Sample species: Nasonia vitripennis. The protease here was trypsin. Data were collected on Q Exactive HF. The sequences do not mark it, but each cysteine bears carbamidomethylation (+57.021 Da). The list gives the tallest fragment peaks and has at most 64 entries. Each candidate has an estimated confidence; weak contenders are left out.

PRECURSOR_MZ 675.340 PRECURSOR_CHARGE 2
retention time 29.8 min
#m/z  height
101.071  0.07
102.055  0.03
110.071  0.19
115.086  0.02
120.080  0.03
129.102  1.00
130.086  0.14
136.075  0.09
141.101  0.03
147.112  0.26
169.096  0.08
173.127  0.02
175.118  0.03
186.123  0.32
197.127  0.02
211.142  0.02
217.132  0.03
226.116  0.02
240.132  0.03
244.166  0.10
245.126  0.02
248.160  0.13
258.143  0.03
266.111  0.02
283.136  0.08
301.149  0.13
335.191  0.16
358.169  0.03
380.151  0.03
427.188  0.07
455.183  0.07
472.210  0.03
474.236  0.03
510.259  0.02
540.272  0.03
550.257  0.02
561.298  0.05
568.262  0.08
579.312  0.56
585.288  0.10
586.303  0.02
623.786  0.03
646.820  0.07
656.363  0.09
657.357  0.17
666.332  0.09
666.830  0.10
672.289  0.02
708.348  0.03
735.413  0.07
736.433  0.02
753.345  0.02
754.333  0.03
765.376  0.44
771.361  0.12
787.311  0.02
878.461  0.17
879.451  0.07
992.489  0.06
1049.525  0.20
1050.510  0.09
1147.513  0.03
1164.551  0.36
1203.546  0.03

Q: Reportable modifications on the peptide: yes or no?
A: No, none.

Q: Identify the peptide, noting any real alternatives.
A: GKDGNLGEPFSTK (confident, 99%)

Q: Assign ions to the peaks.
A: 147.112: y1; 248.160: y2; 335.191: y3; 579.312: y5; 708.348: y6; 765.376: y7; 878.461: y8; 1049.525: y10; 1164.551: y11; 646.820: y12²⁺; 186.123: b2; 301.149: b3; 358.169: b4; 472.210: b5; 771.361: b8; 1203.546: b12; 129.102: y1-H2O; 130.086: y1-NH3; 561.298: y5-H2O; 1147.513: y11-NH3; 169.096: b2-NH3; 283.136: b3-H2O; 455.183: b5-NH3; 753.345: b8-H2O; 754.333: b8-NH3; 666.332: precursor-H2O²⁺; 666.830: precursor-NH3²⁺; 217.132: int. PF-CO; 245.126: int. PF; 102.055: imm(E); 120.080: imm(F)

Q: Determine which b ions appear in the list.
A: b2, b3, b4, b5, b8 and b12.

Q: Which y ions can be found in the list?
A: y1, y2, y3, y5, y6, y7, y8, y10, y11 and y12.

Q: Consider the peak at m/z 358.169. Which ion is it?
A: Ion: b4. m/z: 358.169. Corresponds to the first 4 residues (GKDG), charge 1+.